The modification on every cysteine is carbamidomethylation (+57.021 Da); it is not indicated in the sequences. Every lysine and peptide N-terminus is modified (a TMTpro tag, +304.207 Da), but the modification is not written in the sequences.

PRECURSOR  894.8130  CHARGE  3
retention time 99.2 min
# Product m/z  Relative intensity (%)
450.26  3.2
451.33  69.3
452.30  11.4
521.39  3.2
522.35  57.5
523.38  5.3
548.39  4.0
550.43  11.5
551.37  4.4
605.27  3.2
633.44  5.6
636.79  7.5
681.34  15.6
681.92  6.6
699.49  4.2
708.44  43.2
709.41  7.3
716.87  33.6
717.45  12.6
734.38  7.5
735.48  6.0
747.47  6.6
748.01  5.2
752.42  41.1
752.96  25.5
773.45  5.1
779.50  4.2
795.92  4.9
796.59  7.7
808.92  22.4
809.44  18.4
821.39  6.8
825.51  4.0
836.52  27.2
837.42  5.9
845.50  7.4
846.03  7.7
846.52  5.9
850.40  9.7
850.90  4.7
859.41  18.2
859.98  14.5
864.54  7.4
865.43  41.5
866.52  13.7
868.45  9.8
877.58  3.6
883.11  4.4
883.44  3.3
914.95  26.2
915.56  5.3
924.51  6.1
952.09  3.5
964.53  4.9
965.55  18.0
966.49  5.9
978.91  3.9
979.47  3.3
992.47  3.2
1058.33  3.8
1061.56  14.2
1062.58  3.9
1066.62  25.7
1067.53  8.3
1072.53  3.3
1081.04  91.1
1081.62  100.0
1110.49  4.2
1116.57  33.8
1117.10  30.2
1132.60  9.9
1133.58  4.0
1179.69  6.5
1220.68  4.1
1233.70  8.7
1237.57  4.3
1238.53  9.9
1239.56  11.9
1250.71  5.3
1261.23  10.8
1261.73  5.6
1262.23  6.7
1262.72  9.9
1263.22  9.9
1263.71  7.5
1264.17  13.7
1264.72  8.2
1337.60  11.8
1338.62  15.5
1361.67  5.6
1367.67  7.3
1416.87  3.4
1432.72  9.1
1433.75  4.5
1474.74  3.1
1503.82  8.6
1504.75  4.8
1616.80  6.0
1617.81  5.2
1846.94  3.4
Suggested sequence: ADGWMPVATGAAALTEQWAK (secure, 99%)
Elemental formula: C109[13C]14H190N26[15N]4O34S
Calculated mass: 2681.4133 Da
Precursor error: +1.5 ppm
Share of listed intensity explained: 58%
Bond coverage: 14 of 19
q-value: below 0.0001
Order not fixed by the main ion series: A1-G3, P6-V7, T9-A11
Ions assigned:
y1	451.33
y1 isotope	452.30
y2	522.35
y2 isotope	523.38
b3	548.39
b10-H2O(2+)	636.79
b11(2+)	681.34
y3	708.44
y3 isotope	709.41
b12(2+)	716.87
b4	734.38
b13(2+)	752.42
b14(2+)	808.92
y4	836.52
b15-H2O(2+)	850.40
b15(2+)	859.41
b5	865.43
b5 isotope	866.52
b16-H2O(2+)	914.95
y5	965.55
y5 isotope	966.49
b7	1061.56
b7 isotope	1062.58
y6	1066.62
y6 isotope	1067.53
b18(2+)	1081.04
b19(2+)	1116.57
b8	1132.60
b8 isotope	1133.58
y7	1179.69
b9 or y8-NH3	1233.70
y8	1250.71
b11	1361.67
b12	1432.72
b12 isotope	1433.75
b13	1503.82
b13 isotope	1504.75
b14	1616.80
b14 isotope	1617.81
b16	1846.94

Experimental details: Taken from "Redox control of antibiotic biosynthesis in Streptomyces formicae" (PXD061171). The sample was prepared from Streptomyces formicae. The peptides come from proteins digested with trypsin. The measurements used Orbitrap Eclipse as the mass spectrometer and CID for fragmentation. Low-resolution MS/MS; allow 0.5 m/z on fragment masses.